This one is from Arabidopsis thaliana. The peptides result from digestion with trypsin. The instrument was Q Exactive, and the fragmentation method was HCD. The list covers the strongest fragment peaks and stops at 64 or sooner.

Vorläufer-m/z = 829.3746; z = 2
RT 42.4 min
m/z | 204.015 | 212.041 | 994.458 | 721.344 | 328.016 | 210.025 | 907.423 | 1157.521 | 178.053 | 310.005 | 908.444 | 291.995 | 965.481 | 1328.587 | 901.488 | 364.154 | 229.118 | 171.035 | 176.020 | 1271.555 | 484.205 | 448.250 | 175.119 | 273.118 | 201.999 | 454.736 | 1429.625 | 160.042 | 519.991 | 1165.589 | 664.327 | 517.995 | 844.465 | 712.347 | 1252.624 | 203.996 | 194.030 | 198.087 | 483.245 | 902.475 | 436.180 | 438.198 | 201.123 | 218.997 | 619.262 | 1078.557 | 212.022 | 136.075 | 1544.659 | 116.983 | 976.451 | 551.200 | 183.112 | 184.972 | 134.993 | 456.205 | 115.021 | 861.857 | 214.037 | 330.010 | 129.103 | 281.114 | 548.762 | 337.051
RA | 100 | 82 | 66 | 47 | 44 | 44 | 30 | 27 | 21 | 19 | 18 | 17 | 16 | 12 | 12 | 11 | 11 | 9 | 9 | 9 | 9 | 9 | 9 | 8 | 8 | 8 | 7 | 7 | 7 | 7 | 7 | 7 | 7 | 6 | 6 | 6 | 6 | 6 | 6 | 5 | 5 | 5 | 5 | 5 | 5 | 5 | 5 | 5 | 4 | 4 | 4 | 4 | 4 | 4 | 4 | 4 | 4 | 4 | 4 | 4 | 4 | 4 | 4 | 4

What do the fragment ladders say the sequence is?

The 2+ precursor at m/z 829.3746 corresponds to a neutral mass of 1656.735 Da.

The y ions, taken from the C-terminus, build up from water plus a proton (19.018):
y1 175.119: +156.101 = R
y ion 448.250: +273.131 = a gap that may be C(+57.02) + L/I, or S + W (this step gives no order)
y ion 664.327: +216.077 = a gap that may be D + T, or E + S (this step gives no order)
y ion 721.344: +57.017 = G
y ion 907.423: +186.079 = W
y ion 994.458: +87.035 = S
y ion 1157.521: +163.063 = Y
y ion 1271.555: +114.034 = N
y ion 1328.587: +57.032 = G
y ion 1429.625: +101.038 = T
y ion 1544.659: +115.034 = D
Last y ion to MH+: 113.08 = L/I

Sequence with mass gaps: LDTGNYSWG{216.077}{273.131}R. Any L could be I.

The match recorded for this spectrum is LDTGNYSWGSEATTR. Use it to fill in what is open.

Gap 216.077 -> SE (216.075)
Gap 273.131 -> ATT (273.132)
Peptide mass: 1656.738 Da (calculated).

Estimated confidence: 0.99
Identified fragments: y1 = 175.119, y4 = 448.250, y6 = 664.327, y7 = 721.344, y8 = 907.423, y9 = 994.458, y10 = 1157.521, y11 = 1271.555, y12 = 1328.587, y13 = 1429.625, y14 = 1544.659, b2 = 229.118, y9-H2O = 976.451, b5-NH3 = 484.205, a2 = 201.123, int(TGN) = 273.118, int(TGNY) = 436.180, immonium Y = 136.075